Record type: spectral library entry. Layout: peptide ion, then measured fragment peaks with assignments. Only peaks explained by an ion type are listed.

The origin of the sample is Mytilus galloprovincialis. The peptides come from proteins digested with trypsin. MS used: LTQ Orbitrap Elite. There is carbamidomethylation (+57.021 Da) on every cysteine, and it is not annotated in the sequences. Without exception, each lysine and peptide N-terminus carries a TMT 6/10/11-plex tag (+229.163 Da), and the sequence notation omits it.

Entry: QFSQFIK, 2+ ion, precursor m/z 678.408
mz=120.081 | I=149 | ann=immonium F
mz=230.171 | I=999 | ann=cleaved tag
mz=330.234 | I=231 | ann=a(1)
mz=358.229 | I=373 | ann=b(1)
mz=376.277 | I=302 | ann=y(1)
mz=489.361 | I=148 | ann=y(2)
mz=505.296 | I=156 | ann=b(2)
mz=592.328 | I=117 | ann=b(3)
mz=636.430 | I=183 | ann=y(3)
mz=692.390 | I=71 | ann=a(4)
mz=720.389 | I=405 | ann=b(4)
mz=851.520 | I=220 | ann=y(5)
mz=867.457 | I=335 | ann=b(5)
mz=980.541 | I=66 | ann=b(6)
mz=998.594 | I=283 | ann=y(6)
Confidence: 0.99

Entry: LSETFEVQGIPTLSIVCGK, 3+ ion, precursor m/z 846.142
mz=120.080 | I=193 | ann=immonium F
mz=199.108 | I=55 | ann=int(PT)
mz=230.169 | I=198 | ann=cleaved tag
mz=343.253 | I=50 | ann=b(1)
mz=399.223 | I=62 | ann=int(PTLS)
mz=433.296 | I=105 | ann=y(2)
mz=559.329 | I=79 | ann=b(3)
mz=593.326 | I=296 | ann=y(3)
mz=632.382 | I=47 | ann=a(4)
mz=660.373 | I=235 | ann=b(4)
mz=692.392 | I=274 | ann=y(4)
mz=805.481 | I=59 | ann=y(5)
mz=807.436 | I=199 | ann=b(5)
mz=892.507 | I=98 | ann=y(6)
mz=936.484 | I=999 | ann=b(6)
mz=989.543 | I=69 | ann=y(16)(2+)
mz=1035.545 | I=155 | ann=b(7)
mz=1163.604 | I=137 | ann=b(8)
mz=1203.692 | I=419 | ann=y(9)
mz=1220.633 | I=355 | ann=b(9)
Confidence: 0.99

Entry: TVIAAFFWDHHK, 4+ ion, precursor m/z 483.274
mz=110.071 | I=382 | ann=immonium H
mz=120.081 | I=990 | ann=immonium F
mz=230.171 | I=230 | ann=cleaved tag
mz=331.218 | I=330 | ann=b(1)
mz=376.275 | I=334 | ann=y(1)
mz=402.291 | I=185 | ann=a(2)
mz=430.287 | I=999 | ann=b(2)
mz=513.335 | I=557 | ann=y(2)
mz=515.378 | I=106 | ann=a(3)
mz=543.371 | I=464 | ann=b(3)
mz=614.407 | I=640 | ann=b(4)
mz=650.394 | I=248 | ann=y(3)
mz=685.445 | I=213 | ann=b(5)
mz=765.422 | I=111 | ann=y(4)
Confidence: 0.99